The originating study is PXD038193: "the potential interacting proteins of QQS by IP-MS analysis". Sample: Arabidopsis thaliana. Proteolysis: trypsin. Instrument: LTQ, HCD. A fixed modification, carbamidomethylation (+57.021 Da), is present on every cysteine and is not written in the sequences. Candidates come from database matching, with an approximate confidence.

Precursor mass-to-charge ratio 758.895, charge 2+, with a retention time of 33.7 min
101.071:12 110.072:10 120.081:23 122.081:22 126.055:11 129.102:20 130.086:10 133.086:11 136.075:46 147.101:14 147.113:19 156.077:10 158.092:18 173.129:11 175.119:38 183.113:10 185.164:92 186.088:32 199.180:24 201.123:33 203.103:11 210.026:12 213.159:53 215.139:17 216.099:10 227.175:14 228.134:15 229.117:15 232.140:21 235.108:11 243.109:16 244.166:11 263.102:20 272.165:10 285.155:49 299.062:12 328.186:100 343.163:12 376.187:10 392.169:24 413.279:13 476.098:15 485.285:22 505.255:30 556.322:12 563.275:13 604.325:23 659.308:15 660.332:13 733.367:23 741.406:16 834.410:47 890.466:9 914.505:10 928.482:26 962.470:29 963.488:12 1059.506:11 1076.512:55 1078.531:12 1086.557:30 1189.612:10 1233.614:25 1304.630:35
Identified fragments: 175.119 is y1 +R | 232.140 is y2 +G | 392.169 is y3 +C | 505.255 is y4 +L | 604.325 is y5 +V | 733.367 is y6 +E | 834.410 is y7 +T | 962.470 is y8 +Q | 1076.512 is y9 +N | 1189.612 is y10 +I | 1304.630 is y11 +D | 213.159 is b2 +IV | 328.186 is b3 +D | 158.092 is y1-NH3 | 185.164 is a2 | 201.123 is internal-DI-CO | 228.134 is internal-IN | 229.117 is internal-DI | 243.109 is internal-NQ | 343.163 is internal-DIN | 101.071 is Q immonium
Peptide call: IVDINQTEVLCGR
Conf.: high, 99%
Chemical formula: C63H109N19O22S
Share of listed intensity explained: 50%
Bonds covered: 11 of 12
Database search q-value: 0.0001
Neutral mass: 1515.775 Da
Stretches of unproven order: I1-V2